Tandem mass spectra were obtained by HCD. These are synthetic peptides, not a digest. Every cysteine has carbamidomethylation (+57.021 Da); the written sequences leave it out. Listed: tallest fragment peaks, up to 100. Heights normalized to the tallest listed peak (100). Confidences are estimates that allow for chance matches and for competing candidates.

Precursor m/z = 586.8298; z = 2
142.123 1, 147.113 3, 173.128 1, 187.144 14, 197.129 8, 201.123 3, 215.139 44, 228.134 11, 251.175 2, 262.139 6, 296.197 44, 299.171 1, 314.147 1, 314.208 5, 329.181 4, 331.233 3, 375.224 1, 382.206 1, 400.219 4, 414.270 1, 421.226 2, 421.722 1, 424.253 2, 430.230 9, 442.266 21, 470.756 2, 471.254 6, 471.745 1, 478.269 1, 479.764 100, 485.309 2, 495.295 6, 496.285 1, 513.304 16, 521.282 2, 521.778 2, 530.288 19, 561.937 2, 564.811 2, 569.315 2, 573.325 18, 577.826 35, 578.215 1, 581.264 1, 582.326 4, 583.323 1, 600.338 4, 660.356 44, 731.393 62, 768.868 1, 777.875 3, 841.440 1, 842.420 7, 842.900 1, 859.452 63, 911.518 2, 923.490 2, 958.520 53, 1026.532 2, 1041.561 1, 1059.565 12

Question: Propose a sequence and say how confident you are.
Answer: ITVQASPTLDK (99%)

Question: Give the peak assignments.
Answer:
147.113 y1
262.139 y2
375.224 y3
573.325 y5
660.356 y6
731.393 y7
859.452 y8
430.230 y8++
958.520 y9
479.764 y9++
1059.565 y10
530.288 y10++
215.139 b2
314.208 b3
442.266 b4
513.304 b5
600.338 b6
911.518 b9
841.440 y8-H2O
842.420 y8-NH3
421.226 y8-H2O++
470.756 y9-H2O++
471.254 y9-NH3++
1041.561 y10-H2O
521.282 y10-H2O++
521.778 y10-NH3++
197.129 b2-H2O
296.197 b3-H2O
424.253 b4-H2O
495.295 b5-H2O
582.326 b6-H2O
187.144 a2
414.270 a4
485.309 a5
577.826 precursor-H2O++
173.128 int. TV-CO
201.123 int. TV
228.134 int. VQ
299.171 int. VQA
329.181 int. TVQ
400.219 int. TVQA

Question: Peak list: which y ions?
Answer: y1, y2, y3, y5, y6, y7, y8, y9 and y10.

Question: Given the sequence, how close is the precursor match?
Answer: The expected m/z is 586.8297, making the error +0.2 ppm.

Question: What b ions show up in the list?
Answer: b2, b3, b4, b5, b6 and b9.

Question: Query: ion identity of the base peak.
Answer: mz=479.764; ion=y9++; description=the last 9 residues (VQASPTLDK), charge 2+